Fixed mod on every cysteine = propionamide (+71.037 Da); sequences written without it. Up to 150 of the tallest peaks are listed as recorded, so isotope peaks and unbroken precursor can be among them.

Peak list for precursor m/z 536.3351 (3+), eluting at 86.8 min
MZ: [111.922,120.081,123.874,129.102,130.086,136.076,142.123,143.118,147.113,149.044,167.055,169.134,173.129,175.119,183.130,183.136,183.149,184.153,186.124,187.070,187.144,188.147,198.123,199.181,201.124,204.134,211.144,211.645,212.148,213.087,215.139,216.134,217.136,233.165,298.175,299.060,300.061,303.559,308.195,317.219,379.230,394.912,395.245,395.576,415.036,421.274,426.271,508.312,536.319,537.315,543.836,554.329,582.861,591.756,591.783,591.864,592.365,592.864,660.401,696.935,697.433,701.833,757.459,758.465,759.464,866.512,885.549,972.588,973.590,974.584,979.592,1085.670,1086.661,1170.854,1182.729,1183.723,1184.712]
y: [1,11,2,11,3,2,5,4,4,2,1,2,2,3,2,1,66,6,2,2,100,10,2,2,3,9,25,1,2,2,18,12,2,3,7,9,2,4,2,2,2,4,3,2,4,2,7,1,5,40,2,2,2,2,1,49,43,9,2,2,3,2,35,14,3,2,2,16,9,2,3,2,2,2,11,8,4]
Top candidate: TIPIPISKPPVFIGK - 99%
Molecular formula: C79H131N17O18
Precursor mass error: -1.4 ppm
From protein: Lipoamide acyltransferase component of branched-chain alpha-keto acid dehydrogenase complex, mitochondrial (DBT, P11181)
Protein positions: 236-250
Observed mass: 1605.983 Da
Order not shown by the fragments: T1-I2, P3-I4, P10-F12
Ion assignments: 120.081 imm(F); 129.102 y1-18; 130.086 y1-17; 147.113 y1; 173.129 int(IS-28); 183.149 int(IP-28); 184.153 int(IP-28) iso1; 186.124 y2-18; 187.144 a2; 188.147 a2 iso1; 198.123 int(SK-18); 201.124 int(IS); 204.134 y2; 211.144 int(IP); 212.148 int(IP) iso1; 215.139 b2; 216.134 int(SK); 217.136 int(SK) iso1; 298.175 int(PIS); 308.195 int(PIP); 317.219 y3; 379.230 y7^2+; 426.271 int(PISK); 508.312 int(PIPIS); 554.329 int(PPVFI); 582.861 y11-18^2+; 591.864 y11^2+; 592.365 y11^2+ iso1; 592.864 y11^2+ iso2; 660.401 y6; 696.935 y13^2+; 697.433 y13^2+ iso1; 757.459 y7; 758.465 y7 iso1; 759.464 y7 iso2; 885.549 y8; 972.588 y9; 973.590 y9 iso1; 1085.670 y10; 1182.729 y11; 1183.723 y11 iso1

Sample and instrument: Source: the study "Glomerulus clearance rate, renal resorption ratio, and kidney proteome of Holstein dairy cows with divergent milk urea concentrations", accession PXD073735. Source organism: Bos taurus. Recorded for this sample: strain: German Holstein; material: kidney cortex and medulla; medium: total mixed ration, 15% crude protein. Digestion: trypsin. What were the spectra measured on? Q Exactive HF.